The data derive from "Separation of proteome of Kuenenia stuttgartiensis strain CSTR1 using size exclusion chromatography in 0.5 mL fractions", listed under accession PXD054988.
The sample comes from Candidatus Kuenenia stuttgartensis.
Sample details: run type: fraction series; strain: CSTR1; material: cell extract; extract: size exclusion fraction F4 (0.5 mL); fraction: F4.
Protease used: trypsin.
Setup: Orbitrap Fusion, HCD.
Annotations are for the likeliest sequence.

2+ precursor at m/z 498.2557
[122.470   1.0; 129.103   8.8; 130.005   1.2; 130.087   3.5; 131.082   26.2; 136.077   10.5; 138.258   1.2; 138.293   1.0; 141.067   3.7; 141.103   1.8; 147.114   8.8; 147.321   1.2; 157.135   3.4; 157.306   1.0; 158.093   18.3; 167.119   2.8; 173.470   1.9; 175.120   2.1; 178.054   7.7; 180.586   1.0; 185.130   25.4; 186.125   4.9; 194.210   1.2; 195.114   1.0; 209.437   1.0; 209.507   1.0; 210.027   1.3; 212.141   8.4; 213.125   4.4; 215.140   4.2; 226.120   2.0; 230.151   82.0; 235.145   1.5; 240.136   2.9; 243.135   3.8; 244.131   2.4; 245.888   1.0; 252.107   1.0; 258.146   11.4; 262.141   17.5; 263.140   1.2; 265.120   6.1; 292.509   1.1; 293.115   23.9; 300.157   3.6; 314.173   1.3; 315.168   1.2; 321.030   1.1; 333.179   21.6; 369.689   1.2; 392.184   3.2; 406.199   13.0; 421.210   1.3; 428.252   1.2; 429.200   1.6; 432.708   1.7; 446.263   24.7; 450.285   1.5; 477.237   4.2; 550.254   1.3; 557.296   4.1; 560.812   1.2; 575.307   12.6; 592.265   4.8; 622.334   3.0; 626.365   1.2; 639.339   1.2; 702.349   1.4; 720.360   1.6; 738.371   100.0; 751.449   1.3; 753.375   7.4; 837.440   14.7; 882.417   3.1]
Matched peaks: y1 (147.114) | y2 (262.141) | y3 (333.179) | y4 (446.263) | y5 (575.307) | y6 (738.371) | y6++ (369.689) | y7 (837.440) | b2 (258.146) | b3 (421.210) | b4 (550.254) | y1-H2O (129.103) | y1-NH3 (130.087) | y2-H2O (244.131) | y3-H2O (315.168) | y4-H2O (428.252) | y5-H2O (557.296) | y6-H2O (720.360) | b2-H2O (240.136) | a1 (131.082) | a2 (230.151) | int(LA-CO) (157.135) | int(LA) (185.130) | int(EL-CO) (215.140) | int(VY-CO) (235.145) | int(EL) (243.135) | int(VY) (263.140) | int(YE-CO) (265.120) | int(YE) (293.115) | int(LAD) (300.157) | int(ELA) (314.173) | int(VYE) (392.184) | int(YEL) (406.199) | int(ELAD) (429.200) | int(YELA) (477.237) | Imm-Y (136.077)
Putative peptide: (cam)-TVYELADK
Est. probability: 85%
Calculated monoisotopic mass: 994.4971 Da; Error: -0.3 ppm; Share of listed intensity explained: 82%; Bond coverage: 7 of 7; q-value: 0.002; Organism: Kuenenia stuttgartiensis; Precursor neutral mass: 994.497 Da; Residues the ladder does not order: none